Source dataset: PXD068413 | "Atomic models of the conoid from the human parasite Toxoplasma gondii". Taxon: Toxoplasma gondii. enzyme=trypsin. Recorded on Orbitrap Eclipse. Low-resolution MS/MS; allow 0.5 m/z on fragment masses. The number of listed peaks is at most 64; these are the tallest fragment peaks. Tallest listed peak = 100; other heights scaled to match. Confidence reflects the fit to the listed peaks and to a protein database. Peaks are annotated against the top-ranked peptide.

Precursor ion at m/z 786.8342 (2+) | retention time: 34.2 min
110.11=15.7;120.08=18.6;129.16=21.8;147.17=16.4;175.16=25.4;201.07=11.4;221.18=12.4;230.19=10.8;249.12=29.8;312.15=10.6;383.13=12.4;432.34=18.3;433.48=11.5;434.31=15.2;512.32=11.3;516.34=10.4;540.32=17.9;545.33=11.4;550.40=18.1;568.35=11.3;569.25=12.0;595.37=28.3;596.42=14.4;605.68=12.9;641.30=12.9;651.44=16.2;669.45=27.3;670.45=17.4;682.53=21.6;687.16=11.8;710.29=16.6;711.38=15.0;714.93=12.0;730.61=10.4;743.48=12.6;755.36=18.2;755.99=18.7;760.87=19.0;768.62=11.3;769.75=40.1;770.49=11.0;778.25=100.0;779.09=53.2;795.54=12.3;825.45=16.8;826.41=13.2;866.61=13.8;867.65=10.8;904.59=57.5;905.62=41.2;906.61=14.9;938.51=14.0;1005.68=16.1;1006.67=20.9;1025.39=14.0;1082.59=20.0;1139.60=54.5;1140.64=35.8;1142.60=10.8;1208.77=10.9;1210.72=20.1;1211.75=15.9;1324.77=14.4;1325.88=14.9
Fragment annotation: p-H2O²⁺ 778.25, y11 1139.60, y11 isotope 1140.64, b2 249.12, y5 595.37, y1 175.16, y12 1210.72, y10 1082.59, y7 825.45, y6 710.29, y12 isotope 1211.75, b4 434.31, y13 isotope 1325.88, y5 isotope 596.42, y13 1324.77, y8 938.51, a2 221.18
Proposed sequence: M(ox)TNAGGSLDDGFSER
Probability correct: 0.99
Other possibilities: none in contention
Molecular formula: C62H97N19O27S
Theoretical neutral mass: 1571.6522 Da
Error: +1.0 ppm
Matched intensity: 35%
Protein match: Rab5B protein (TGME49_207460, A0A125YXV4)
Organism: Toxoplasma gondii
Observed mass: 1571.654 Da
Order taken from the database: M1-T2, G6-S7, G11-E14